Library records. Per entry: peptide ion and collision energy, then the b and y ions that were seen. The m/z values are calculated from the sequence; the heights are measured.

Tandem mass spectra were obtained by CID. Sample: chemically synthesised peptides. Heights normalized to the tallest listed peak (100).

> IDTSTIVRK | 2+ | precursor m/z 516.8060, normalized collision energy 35
(229.118,9) "b2"
(303.214,6) "y2"
(308.711,2) "y5++"
(330.166,6) "b3"
(352.227,4) "y6++"
(402.751,100) "y7++"
(417.198,1) "b4"
(443.753,2) "b8++"
(460.264,26) "y8++"
(616.414,18) "y5"
(631.330,2) "b6"
(703.446,16) "y6"
(804.494,18) "y7"
(886.499,6) "b8"
(919.521,6) "y8"

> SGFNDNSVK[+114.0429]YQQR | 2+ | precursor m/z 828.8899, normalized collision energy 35
(292.129,2) "b3"
(303.178,11) "y2"
(406.172,3) "b4"
(431.236,32) "y3"
(468.257,1) "y6++"
(511.773,3) "y7++"
(521.199,11) "b5"
(568.794,3) "y8++"
(594.299,100) "y4"
(626.307,4) "y9++"
(635.242,4) "b6"
(683.329,17) "y10++"
(722.274,4) "b7"
(741.834,1) "b12++"
(756.863,14) "y11++"
(785.374,9) "y12++"
(836.437,57) "y5"
(935.506,21) "y6"
(1022.538,29) "y7"
(1063.480,32) "b9"
(1136.581,22) "y8"
(1226.544,13) "b10"
(1251.608,9) "y9"
(1354.602,6) "b11"
(1365.651,3) "y10"
(1482.661,6) "b12"

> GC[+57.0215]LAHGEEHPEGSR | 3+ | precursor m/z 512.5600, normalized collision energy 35
(175.119,1) "y1"
(218.059,16) "b2"
(273.138,38) "y5++"
(319.172,13) "y3"
(331.143,12) "b3"
(341.667,8) "y6++"
(402.181,12) "b4"
(406.188,25) "y7++"
(448.215,10) "y4"
(470.710,3) "y8++"
(496.206,37) "b9++"
(499.220,57) "y9++"
(539.240,13) "b5"
(545.268,79) "y5"
(567.750,100) "y10++"
(596.261,2) "b6"
(603.268,80) "y11++"
(609.254,3) "b11++"
(637.765,1) "b12++"
(659.810,71) "y12++"
(681.281,1) "b13++"
(682.327,4) "y6"
(725.304,21) "b7"
(811.369,2) "y7"
(854.346,10) "b8"
(991.405,15) "b9"
(997.433,5) "y9"

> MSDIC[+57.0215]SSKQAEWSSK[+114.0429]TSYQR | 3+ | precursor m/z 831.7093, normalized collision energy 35
(277.140,3) "y4++"
(303.178,33) "y2"
(327.664,5) "y5++"
(334.107,4) "b3"
(447.191,10) "b4"
(448.733,11) "y6++"
(455.194,8) "b8++"
(466.241,24) "y3"
(492.249,31) "y7++"
(519.223,3) "b9++"
(535.765,23) "y8++"
(553.273,84) "y4"
(607.221,14) "b5"
(628.805,84) "y9++"
(654.321,98) "y5"
(693.326,15) "y10++"
(694.253,3) "b6"
(712.303,17) "b12++"
(728.844,49) "y11++"
(755.819,60) "b13++"
(781.286,57) "b7"
(792.874,56) "y12++"
(799.335,100) "b14++"
(896.458,48) "y6"
(909.380,6) "b8"
(920.404,24) "b15++"
(943.953,15) "y15++"
(970.927,20) "b16++"
(983.490,50) "y7"
(1014.443,9) "b17++"
(1023.969,94) "y16++"
(1037.439,11) "b9"
(1070.522,54) "y8"
(1080.511,60) "y17++"
(1138.024,20) "y18++"
(1160.004,20) "b19++"
(1237.519,27) "b11"
(1256.602,27) "y9"
(1385.644,7) "y10"
(1423.598,30) "b12"
(1510.630,5) "b13"

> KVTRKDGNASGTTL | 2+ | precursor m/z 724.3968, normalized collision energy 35
(228.171,1) "b2"
(233.150,2) "y2"
(329.218,3) "b3"
(391.219,3) "y4"
(478.251,6) "y5"
(485.319,13) "b4"
(529.291,8) "b10++"
(549.288,8) "y6"
(557.802,23) "b11++"
(608.326,87) "b12++"
(610.815,11) "y12++"
(613.414,25) "b5"
(658.849,100) "b13++"
(660.349,35) "y13++"
(663.331,3) "y7"
(728.441,9) "b6"
(785.463,2) "b7"
(835.379,6) "y9"
(899.506,11) "b8"
(963.474,5) "y10"
(970.543,23) "b9"
(1057.575,3) "b10"
(1114.596,7) "b11"
(1119.575,5) "y11"
(1215.644,1) "b12"
(1220.623,7) "y12"
(1319.691,4) "y13"

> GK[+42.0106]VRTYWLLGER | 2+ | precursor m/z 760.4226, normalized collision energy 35
(228.134,12) "b2"
(304.162,4) "y2"
(327.203,13) "b3"
(361.183,21) "y3"
(374.211,3) "b6++"
(387.219,2) "y6++"
(467.251,6) "b7++"
(474.267,29) "y4"
(483.304,23) "b4"
(519.274,3) "y8++"
(523.793,9) "b8++"
(580.335,7) "b9++"
(584.352,9) "b5"
(587.351,28) "y5"
(597.325,11) "y9++"
(608.846,2) "b10++"
(646.859,17) "y10++"
(673.367,8) "b11++"
(731.912,6) "y11++"
(747.415,13) "b6"
(773.430,37) "y6"
(933.494,33) "b7"
(936.494,41) "y7"
(1037.542,89) "y8"
(1046.578,74) "b8"
(1159.662,77) "b9"
(1193.643,2) "y9"
(1216.684,23) "b10"
(1292.711,3) "y10"
(1345.726,100) "b11"

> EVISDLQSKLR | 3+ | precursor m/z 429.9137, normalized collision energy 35
(229.118,4) "b2"
(252.169,2) "y4++"
(288.203,2) "y2"
(316.198,8) "y5++"
(372.740,40) "y6++"
(473.769,87) "y8++"
(503.330,8) "y4"
(530.311,100) "y9++"
(631.389,4) "y5"

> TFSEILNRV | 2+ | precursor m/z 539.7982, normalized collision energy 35
(249.123,33) "b2"
(274.187,7) "y2"
(307.703,1) "y5++"
(336.155,5) "b3"
(388.230,45) "y3"
(415.740,6) "y7++"
(465.198,12) "b4"
(481.259,100) "b8++"
(489.274,5) "y8++"
(501.314,62) "y4"
(578.282,17) "b5"
(614.398,27) "y5"
(691.366,14) "b6"
(743.441,14) "y6"
(805.409,2) "b7"
(830.473,100) "y7"
(961.510,6) "b8"